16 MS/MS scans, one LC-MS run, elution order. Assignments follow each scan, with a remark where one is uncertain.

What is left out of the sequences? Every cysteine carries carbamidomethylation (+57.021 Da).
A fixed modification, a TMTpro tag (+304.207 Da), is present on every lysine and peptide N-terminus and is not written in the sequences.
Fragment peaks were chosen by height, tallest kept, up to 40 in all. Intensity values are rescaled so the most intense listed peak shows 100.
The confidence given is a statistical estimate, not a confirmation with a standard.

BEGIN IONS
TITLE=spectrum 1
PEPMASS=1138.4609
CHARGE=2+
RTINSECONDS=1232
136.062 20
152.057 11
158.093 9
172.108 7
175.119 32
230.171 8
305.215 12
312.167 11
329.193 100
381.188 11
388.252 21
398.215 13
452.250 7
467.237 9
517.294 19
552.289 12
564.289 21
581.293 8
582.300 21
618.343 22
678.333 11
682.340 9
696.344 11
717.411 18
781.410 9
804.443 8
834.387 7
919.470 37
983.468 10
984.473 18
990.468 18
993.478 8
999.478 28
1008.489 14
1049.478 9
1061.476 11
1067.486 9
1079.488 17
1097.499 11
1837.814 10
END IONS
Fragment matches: 175.119 -> y_1 +R, 329.193 -> y_3 +PG, 452.250 -> b_1 +M(ox), 581.293 -> b_2 +E, 682.340 -> b_3 +T, 781.410 -> b_4 +V, 158.093 -> y_1-NH3, 312.167 -> y_3-NH3, 398.215 -> y_4-H3PO4, 582.300 -> y_6-H3PO4, 696.344 -> y_7-H3PO4, 517.294 -> b_2-CH4SO, 618.343 -> b_3-CH4SO, 717.411 -> b_4-CH4SO, 305.215 -> cleaved tag
Top candidate: M(ox)ETVS(ph)NASSSSNPSS(ph)PGR picked at isotope +1
Probability correct: 0.20
Not ruled out: M(ox)ETVSNAS(ph)SSSNPSS(ph)PGR picked at isotope +1 (0.10); M(ox)ETVSNASS(ph)SSNPSS(ph)PGR picked at isotope +1 (0.10); M(ox)ETVSNASSSS(ph)NPSS(ph)PGR picked at isotope +1 (0.10)

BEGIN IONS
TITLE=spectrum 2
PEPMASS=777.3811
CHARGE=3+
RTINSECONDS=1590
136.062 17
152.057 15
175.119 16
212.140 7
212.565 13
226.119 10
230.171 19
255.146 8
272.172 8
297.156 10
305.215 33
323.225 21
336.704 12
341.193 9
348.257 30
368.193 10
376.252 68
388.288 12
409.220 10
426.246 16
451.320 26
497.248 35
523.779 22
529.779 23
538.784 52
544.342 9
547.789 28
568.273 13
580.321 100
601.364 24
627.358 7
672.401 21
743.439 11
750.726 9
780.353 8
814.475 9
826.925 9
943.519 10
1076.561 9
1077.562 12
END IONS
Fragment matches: 175.119 -> y_1 +R, 272.172 -> y_2 +P, 426.246 -> y_4 +PG, 580.321 -> y_6 +PG, 376.252 -> b_1 +A, 544.342 -> b_3 +PA, 601.364 -> b_4 +G, 672.401 -> b_5 +A, 743.439 -> b_6 +A, 814.475 -> b_7 +A, 943.519 -> b_8 +E, 255.146 -> y_2-NH3, 409.220 -> y_4-NH3, 1076.561 -> y_11-H3PO4, 538.784 -> y_11-H3PO4++, 348.257 -> a_1, 226.119 -> internal-PAG, 297.156 -> internal-PAGA, 341.193 -> internal-PSR, 368.193 -> internal-PAGAA, 305.215 -> cleaved tag, 1077.562 -> y_11-H3PO4 isotope
Top candidate: APAGAAAEPDPSRSS(ph)PGPGPR picked at isotope +1
Probability correct: 0.70
Not ruled out: APAGAAAEPDPS(ph)RSSPGPGPR picked at isotope +1 (0.15); APAGAAAEPDPSRS(ph)SPGPGPR picked at isotope +1 (0.15)

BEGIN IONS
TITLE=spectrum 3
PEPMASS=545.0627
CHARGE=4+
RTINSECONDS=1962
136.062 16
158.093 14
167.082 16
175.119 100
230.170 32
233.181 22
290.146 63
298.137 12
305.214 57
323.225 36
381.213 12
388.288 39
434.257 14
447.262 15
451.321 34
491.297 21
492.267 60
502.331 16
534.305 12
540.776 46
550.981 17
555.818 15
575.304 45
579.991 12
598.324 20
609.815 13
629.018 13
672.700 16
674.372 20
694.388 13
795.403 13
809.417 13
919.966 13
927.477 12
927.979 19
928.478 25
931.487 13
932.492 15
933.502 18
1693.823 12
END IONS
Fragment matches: 451.321 -> y_1 +K, 598.324 -> y_7++, 434.257 -> b_1 +E, 491.297 -> b_3++ +KD, 555.818 -> b_4++ +E, 305.214 -> cleaved tag
Top candidate: EKDECTPTRK picked at isotope +1
Probability correct: 0.65

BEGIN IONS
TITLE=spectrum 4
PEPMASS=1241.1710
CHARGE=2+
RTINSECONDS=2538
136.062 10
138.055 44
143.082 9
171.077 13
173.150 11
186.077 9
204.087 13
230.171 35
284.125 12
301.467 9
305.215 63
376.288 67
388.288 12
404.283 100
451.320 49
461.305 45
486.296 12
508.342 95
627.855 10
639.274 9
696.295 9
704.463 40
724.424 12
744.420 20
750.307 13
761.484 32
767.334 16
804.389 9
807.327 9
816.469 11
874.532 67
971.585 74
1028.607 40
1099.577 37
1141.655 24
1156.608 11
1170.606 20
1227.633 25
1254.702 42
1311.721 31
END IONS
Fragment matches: 451.320 -> y_1 +K, 508.342 -> y_2 +G, 704.463 -> y_4 +PV, 761.484 -> y_5 +G, 874.532 -> y_6 +P(ox), 971.585 -> y_7 +P, 1028.607 -> y_8 +G, 1141.655 -> y_9 +P(ox), 1254.702 -> y_10 +P(ox), 627.855 -> y_10++, 1311.721 -> y_11 +G, 404.283 -> b_1 +V, 461.305 -> b_2 +G, 744.420 -> b_5 +P(ox)P(ox)G, 1099.577 -> b_9, 1170.606 -> b_10 +A, 1227.633 -> b_11 +G, 376.288 -> a_1, 143.082 -> internal-GP(ox)-CO, 171.077 -> internal-GP(ox), 284.125 -> internal-GP(ox)P(ox), 305.215 -> cleaved tag
Top candidate: VGP(ox)P(ox)GPSGNAGP(ox)P(ox)GPP(ox)GPVGK
Probability correct: 0.70

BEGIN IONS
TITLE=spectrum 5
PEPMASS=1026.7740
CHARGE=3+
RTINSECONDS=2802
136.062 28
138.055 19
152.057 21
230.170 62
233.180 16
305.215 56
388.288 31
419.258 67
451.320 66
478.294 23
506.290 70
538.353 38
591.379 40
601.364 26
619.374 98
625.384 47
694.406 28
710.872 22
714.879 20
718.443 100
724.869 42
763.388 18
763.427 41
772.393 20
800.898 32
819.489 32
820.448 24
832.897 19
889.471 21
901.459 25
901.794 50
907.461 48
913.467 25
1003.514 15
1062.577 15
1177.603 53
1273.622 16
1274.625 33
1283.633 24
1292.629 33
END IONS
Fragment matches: 451.320 -> y_1 +K, 538.353 -> y_2 +S, 625.384 -> y_3 +S, 419.258 -> b_1 +N, 506.290 -> b_2 +S, 619.374 -> b_3 +L, 718.443 -> b_4 +V, 819.489 -> b_5 +T, 1062.577 -> b_8 +GGE, 1177.603 -> b_9 +D, 1292.629 -> b_10 +D, 724.869 -> b_11++ +R, 694.406 -> y_4-H3PO4, 601.364 -> b_3-H2O, 1274.625 -> b_10-H2O, 832.897 -> b_13-H3PO4++, 478.294 -> a_2, 591.379 -> a_3, 305.215 -> cleaved tag
Top candidate: NSLVTGGEDDRM(ox)S(ph)VNS(ph)GSS(ph)SSK
Probability correct: 0.50
Not ruled out: NSLVTGGEDDRM(ox)S(ph)VNSGS(ph)S(ph)SSK (0.35); NSLVTGGEDDRM(ox)SVNS(ph)GS(ph)S(ph)SSK (0.05); NSLVTGGEDDRM(ox)S(ph)VNS(ph)GS(ph)SSSK (0.05)

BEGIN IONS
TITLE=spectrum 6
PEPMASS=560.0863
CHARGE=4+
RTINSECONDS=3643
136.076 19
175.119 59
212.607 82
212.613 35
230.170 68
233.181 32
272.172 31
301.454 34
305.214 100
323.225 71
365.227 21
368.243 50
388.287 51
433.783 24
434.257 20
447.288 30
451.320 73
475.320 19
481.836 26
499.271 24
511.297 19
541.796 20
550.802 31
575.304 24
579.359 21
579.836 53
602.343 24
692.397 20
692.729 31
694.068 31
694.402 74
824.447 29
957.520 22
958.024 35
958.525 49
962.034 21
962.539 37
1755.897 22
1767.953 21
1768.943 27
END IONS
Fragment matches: 451.320 -> y_1 +K, 368.243 -> y_3++ +QR, 434.257 -> b_1 +E, 433.783 -> b_2++ +K, 579.836 -> b_4++ +YE, 136.076 -> immonium Y, 305.214 -> cleaved tag
Top candidate: EKYEITEQRK picked at isotope +1
Probability correct: 0.99

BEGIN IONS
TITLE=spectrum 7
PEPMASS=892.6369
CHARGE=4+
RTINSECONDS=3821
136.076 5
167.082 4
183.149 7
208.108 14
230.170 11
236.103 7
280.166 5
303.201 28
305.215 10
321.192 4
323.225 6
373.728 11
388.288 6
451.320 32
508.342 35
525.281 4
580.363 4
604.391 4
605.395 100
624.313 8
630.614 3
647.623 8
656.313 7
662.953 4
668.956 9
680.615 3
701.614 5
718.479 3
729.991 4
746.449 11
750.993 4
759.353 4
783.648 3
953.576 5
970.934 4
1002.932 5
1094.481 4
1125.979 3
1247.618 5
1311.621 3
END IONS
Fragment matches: 451.320 -> y_1 +K, 508.342 -> y_2 +G, 605.395 -> y_3 +P, 303.201 -> y_3++, 718.479 -> y_4 +L, 746.449 -> b_4, 373.728 -> b_4++, 525.281 -> b_7++ +SSE, 1311.621 -> b_9 +M(ox)D, 656.313 -> b_9++, 701.614 -> b_15+++, 1247.618 -> b_9-CH4SO, 759.353 -> b_11-H3PO4++, 1002.932 -> b_15-H3PO4++, 136.076 -> immonium Y, 305.215 -> cleaved tag
Top candidate: GRLDSSEM(ox)DHS(ph)ENEDYTMSS(ph)PLPGK picked at isotope +1
Probability correct: 0.55
Not ruled out: GRLDSSEM(ox)DHS(ph)ENEDYTMS(ph)SPLPGK picked at isotope +1 (0.15); GRLDSSEM(ox)DHS(ph)ENEDYT(ph)MSSPLPGK picked at isotope +1 (0.05); GRLDSSEM(ox)DHS(ph)ENEDY(ph)TMSSPLPGK picked at isotope +1 (0.05)

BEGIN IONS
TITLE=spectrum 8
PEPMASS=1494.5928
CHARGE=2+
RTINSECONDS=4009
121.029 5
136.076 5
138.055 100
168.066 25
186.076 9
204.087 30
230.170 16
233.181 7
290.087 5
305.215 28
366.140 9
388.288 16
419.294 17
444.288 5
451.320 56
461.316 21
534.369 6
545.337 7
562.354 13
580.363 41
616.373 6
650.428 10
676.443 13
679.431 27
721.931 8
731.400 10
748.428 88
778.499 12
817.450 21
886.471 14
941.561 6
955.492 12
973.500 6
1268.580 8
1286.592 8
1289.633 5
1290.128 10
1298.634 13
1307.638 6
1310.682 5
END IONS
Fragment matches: 451.320 -> y_1 +K, 580.363 -> y_2 +E, 679.431 -> y_3 +V, 778.499 -> y_4 +V, 941.561 -> y_5 +Y, 461.316 -> b_1 +R, 748.428 -> b_4 +TAD, 562.354 -> y_2-H2O, 1310.682 -> y_8-H2O, 545.337 -> b_2-NH3, 616.373 -> b_3-NH3, 731.400 -> b_4-NH3, 817.450 -> b_5-H3PO4, 534.369 -> a_2, 136.076 -> immonium Y, 305.215 -> cleaved tag
Top candidate: RTADS(ph)S(ph)S(ph)S(ph)EDEEEYVVEK
Probability correct: 0.80

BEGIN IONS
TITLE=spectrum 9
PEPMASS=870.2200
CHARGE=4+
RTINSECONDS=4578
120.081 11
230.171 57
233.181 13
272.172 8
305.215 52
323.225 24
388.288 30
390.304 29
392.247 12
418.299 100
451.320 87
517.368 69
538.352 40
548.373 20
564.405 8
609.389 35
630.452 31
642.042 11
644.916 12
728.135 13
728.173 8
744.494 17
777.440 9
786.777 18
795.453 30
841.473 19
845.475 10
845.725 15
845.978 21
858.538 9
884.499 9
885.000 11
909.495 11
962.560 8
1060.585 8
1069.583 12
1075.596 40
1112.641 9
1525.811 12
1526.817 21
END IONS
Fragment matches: 451.320 -> y_1 +K, 538.352 -> y_2 +S, 609.389 -> y_3 +A, 795.453 -> y_5 +GE, 909.495 -> y_6 +N, 962.560 -> y_12++, 642.042 -> y_12+++, 418.299 -> b_1 +L, 517.368 -> b_2 +V, 630.452 -> b_3 +I, 744.494 -> b_4 +N, 858.538 -> b_6 +GG, 777.440 -> y_5-H2O, 1075.596 -> y_14-H2O++, 1112.641 -> b_9-H3PO4, 390.304 -> a_1, 845.475 -> precursor-H3PO4++++, 305.215 -> cleaved tag, 845.725 -> precursor-H3PO4++++ isotope, 845.978 -> precursor-H3PO4++++ 2nd isotope
Top candidate: LVINGGNGT(ph)VEDRKPSELNGEASK picked at isotope +1
Probability correct: 0.55
Not ruled out: LVINGGNGTVEDRKPS(ph)ELNGEASK picked at isotope +1 (0.35)

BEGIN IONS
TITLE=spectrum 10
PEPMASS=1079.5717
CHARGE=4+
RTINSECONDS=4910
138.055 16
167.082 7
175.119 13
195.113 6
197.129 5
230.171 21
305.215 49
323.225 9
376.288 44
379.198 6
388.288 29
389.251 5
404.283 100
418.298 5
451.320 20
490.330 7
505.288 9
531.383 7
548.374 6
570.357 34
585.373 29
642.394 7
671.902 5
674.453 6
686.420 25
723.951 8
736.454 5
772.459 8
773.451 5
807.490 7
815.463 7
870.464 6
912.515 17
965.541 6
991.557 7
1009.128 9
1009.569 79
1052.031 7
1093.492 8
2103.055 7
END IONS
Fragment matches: 175.119 -> y_1 +R, 389.251 -> y_3 +LT, 585.373 -> y_5 +PV, 686.420 -> y_6 +T, 815.463 -> y_7 +E, 912.515 -> y_8 +P, 1009.569 -> y_9 +P, 505.288 -> y_9++, 404.283 -> b_1 +V, 991.557 -> y_9-H2O, 570.357 -> b_3-H3PO4, 671.902 -> b_7-H3PO4++, 376.288 -> a_1, 195.113 -> internal-PP, 197.129 -> internal-PV, 379.198 -> internal-PPPS, 490.330 -> internal-GK, 674.453 -> internal-AIGK, 773.451 -> internal-PKQD, 305.215 -> cleaved tag
Top candidate: VPS(ph)PKQDAIGKPPPSSTSAGNQS(ph)PPETPVLTR picked at isotope +2
Probability correct: 0.60
Not ruled out: VPS(ph)PKQDAIGKPPPSSTS(ph)AGNQSPPETPVLTR picked at isotope +2 (0.05); VPS(ph)PKQDAIGKPPPSS(ph)TSAGNQSPPETPVLTR picked at isotope +2 (0.05); VPS(ph)PKQDAIGKPPPS(ph)STSAGNQSPPETPVLTR picked at isotope +2 (0.05)

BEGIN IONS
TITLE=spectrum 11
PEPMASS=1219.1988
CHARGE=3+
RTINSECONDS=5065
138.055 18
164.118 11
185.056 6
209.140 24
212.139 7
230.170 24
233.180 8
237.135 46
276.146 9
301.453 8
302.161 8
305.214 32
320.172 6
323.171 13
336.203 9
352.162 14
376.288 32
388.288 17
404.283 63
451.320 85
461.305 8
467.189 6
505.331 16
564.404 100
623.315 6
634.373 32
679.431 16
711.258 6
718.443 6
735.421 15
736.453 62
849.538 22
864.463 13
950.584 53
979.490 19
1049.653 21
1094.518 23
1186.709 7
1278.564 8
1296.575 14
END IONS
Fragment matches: 451.320 -> y_1 +K, 564.404 -> y_2 +I, 679.431 -> y_3 +D, 736.453 -> y_4 +G, 849.538 -> y_5 +I, 950.584 -> y_6 +T, 1049.653 -> y_7 +V, 1186.709 -> y_8 +H, 404.283 -> b_1 +V, 505.331 -> b_2 +T, 634.373 -> b_3 +E, 735.421 -> b_4 +T, 864.463 -> b_5 +E, 979.490 -> b_6 +D, 1094.518 -> b_7 +D, 1296.575 -> b_9 +SD, 718.443 -> y_4-H2O, 1278.564 -> b_9-H2O, 376.288 -> a_1, 209.140 -> internal-VH-CO, 237.135 -> internal-VH, 336.203 -> internal-VHV, 352.162 -> internal-DVH, 467.189 -> internal-DDVH, 305.214 -> cleaved tag
Top candidate: VTETEDDSDSDS(ph)DDDEDDVHVTIGDIK picked at isotope +1
Probability correct: 0.60
Not ruled out: VTETEDDSDS(ph)DSDDDEDDVHVTIGDIK picked at isotope +1 (0.30); VTETEDDS(ph)DSDSDDDEDDVHVTIGDIK picked at isotope +1 (0.05)

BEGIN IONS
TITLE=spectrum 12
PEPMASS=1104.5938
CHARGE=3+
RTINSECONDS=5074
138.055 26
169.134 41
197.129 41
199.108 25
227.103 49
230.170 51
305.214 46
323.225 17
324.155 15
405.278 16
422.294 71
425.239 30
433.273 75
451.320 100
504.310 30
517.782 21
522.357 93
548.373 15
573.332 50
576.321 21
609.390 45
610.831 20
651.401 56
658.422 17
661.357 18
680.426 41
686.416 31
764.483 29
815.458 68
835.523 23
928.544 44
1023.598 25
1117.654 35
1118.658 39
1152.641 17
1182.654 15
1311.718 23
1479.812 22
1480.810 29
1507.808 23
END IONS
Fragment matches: 451.320 -> y_1 +K, 522.357 -> y_2 +A, 651.401 -> y_3 +E, 764.483 -> y_4 +I, 835.523 -> y_5 +A, 1152.641 -> y_8 +STE, 1479.812 -> y_11 +VID, 576.321 -> b_8++, 1507.808 -> b_12, 517.782 -> b_7-H2O++, 610.831 -> b_9-H2O++, 661.357 -> b_10-H2O++, 324.155 -> internal-PEP, 425.239 -> internal-PVID, 305.214 -> cleaved tag, 1480.810 -> y_11 isotope
Top candidate: RSSTSQTVSTPAPEPVIDSTEAIEAK picked at isotope +2
Probability correct: 0.90

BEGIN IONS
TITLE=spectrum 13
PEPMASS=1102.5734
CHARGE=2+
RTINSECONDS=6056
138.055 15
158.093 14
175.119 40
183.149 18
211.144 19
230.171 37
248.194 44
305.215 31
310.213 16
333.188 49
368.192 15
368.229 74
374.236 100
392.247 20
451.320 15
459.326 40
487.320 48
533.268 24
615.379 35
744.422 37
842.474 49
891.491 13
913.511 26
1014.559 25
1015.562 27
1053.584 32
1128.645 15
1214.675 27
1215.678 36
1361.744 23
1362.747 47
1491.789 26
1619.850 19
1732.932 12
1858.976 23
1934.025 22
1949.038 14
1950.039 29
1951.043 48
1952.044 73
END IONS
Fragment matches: 175.119 -> y_1 +R, 333.188 -> y_3 +SA, 533.268 -> y_5 +AE, 842.474 -> y_8 +PLV, 913.511 -> y_9 +A, 1014.559 -> y_10 +T, 1214.675 -> y_12 +SL, 1361.744 -> y_13 +F, 158.093 -> y_1-NH3, 487.320 -> b_2-H3PO4, 615.379 -> b_3-H3PO4, 744.422 -> b_4-H3PO4, 891.491 -> b_5-H3PO4, 310.213 -> internal-PLV, 305.215 -> cleaved tag, 1015.562 -> y_10 isotope, 1215.678 -> y_12 isotope, 1362.747 -> y_13 isotope
Top candidate: S(ph)IQEFSLTAPLVAESAR picked at isotope +1
Probability correct: 0.99

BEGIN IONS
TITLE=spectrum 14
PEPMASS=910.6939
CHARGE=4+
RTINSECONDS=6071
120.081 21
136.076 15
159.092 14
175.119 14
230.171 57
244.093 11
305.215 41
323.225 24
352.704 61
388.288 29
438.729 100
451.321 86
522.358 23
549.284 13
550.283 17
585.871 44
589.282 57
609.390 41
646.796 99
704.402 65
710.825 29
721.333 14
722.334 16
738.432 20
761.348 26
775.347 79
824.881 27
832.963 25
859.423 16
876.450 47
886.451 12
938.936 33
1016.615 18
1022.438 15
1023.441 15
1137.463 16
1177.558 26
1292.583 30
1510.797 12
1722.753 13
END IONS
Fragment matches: 451.321 -> y_1 +K, 522.358 -> y_2 +A, 609.390 -> y_3 +S, 738.432 -> y_4 +E, 585.871 -> y_5++ +K, 704.402 -> b_4, 352.704 -> b_4++, 876.450 -> b_6 +GD, 438.729 -> b_6++, 1177.558 -> b_8 +WD, 589.282 -> b_8++, 1292.583 -> b_9 +D, 646.796 -> b_9++, 710.825 -> b_10++ +Q, 775.347 -> b_11++ +E, 824.881 -> b_12++ +V, 938.936 -> b_14++ +LD, 832.963 -> y_9-H3PO4++, 859.423 -> b_6-NH3, 244.093 -> internal-DQ, 120.081 -> immonium F, 136.076 -> immonium Y, 159.092 -> immonium W, 305.215 -> cleaved tag
Top candidate: GRADGDWDDQEVLDYFS(ph)DKESAK picked at isotope +1
Probability correct: 0.90
Not ruled out: GRADGDWDDQEVLDY(ph)FSDKESAK picked at isotope +1 (0.10)

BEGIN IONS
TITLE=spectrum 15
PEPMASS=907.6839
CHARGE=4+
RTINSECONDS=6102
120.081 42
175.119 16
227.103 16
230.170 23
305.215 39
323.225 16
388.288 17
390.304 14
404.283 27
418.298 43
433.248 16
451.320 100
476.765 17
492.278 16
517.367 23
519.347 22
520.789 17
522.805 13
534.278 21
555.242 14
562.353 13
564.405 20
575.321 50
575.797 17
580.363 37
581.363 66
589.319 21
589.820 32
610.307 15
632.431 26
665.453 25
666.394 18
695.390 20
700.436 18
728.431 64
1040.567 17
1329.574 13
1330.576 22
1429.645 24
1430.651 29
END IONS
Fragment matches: 451.320 -> y_1 +K, 580.363 -> y_2 +E, 695.390 -> y_3 +D, 418.298 -> b_1 +L, 581.363 -> b_2 +Y, 728.431 -> b_3 +F, 433.248 -> b_4++ +H, 476.765 -> b_5++ +S, 534.278 -> b_6++ +D, 562.353 -> y_2-H2O, 575.797 -> b_7-H3PO4++, 390.304 -> a_1, 700.436 -> a_3, 120.081 -> immonium F, 305.215 -> cleaved tag
Top candidate: LYFHSDT(ph)CLPLRPQEMEVDSEDEK picked at isotope +1
Probability correct: 0.75
Not ruled out: LYFHSDTCLPLRPQEMEVDS(ph)EDEK picked at isotope +1 (0.15)

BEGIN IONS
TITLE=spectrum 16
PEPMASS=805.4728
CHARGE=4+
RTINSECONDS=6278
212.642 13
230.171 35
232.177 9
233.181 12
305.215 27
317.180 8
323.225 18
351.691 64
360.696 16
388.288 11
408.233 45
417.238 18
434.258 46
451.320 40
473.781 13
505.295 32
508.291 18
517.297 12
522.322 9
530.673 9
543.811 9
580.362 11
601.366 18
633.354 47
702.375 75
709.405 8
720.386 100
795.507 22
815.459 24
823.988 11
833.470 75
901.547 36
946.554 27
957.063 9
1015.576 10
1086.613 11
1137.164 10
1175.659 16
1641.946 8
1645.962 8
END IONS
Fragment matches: 451.320 -> y_1 +K, 580.362 -> y_2 +E, 709.405 -> y_3 +E, 901.547 -> y_7++, 601.366 -> y_7+++, 1137.164 -> y_12++, 434.258 -> b_1 +E, 505.295 -> b_2 +A, 633.354 -> b_3 +Q, 720.386 -> b_4 +S, 833.470 -> b_5 +L, 946.554 -> b_6 +I, 1175.659 -> b_9 +SAA, 957.063 -> y_8-H2O++, 702.375 -> b_4-H2O, 815.459 -> b_5-H2O, 1015.576 -> b_7-H2O, 1086.613 -> b_8-H2O, 305.215 -> cleaved tag
Top candidate: EAQSLISAAIEP(ox)DKKEEK
Probability correct: 0.65

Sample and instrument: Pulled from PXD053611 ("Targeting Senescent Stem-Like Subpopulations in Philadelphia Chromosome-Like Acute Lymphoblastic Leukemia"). The sample is from Mus musculus. The study looks for mechanisms of therapeutic escape in CRLF2-rearranged Ph-like acute lymphoblastic leukemia patient-derived xenografts treated in vivo with the JAK inhibitor ruxolitinib. Leukemia cells harvested at five treatment timepoints from two xenograft models were combined in one TMT16 phosphoproteomics pool. The pool was fractionated, and each run is one fraction. Sample conditions: run type: fraction series; material: leukemia cells from xenograft; health: CRLF2-rearranged Ph-like B-cell acute lymphoblastic leukemia; treatment: ruxolitinib in vivo; extract: TiO2 phosphopeptide enrichment; mixed channels: ruxolitinib 0, 3, 7, 28, 56 days in two xenograft models; fraction: 13. Digestion of the proteins employed trypsin. Peptides were fragmented with HCD and the spectra were recorded on Q Exactive HF.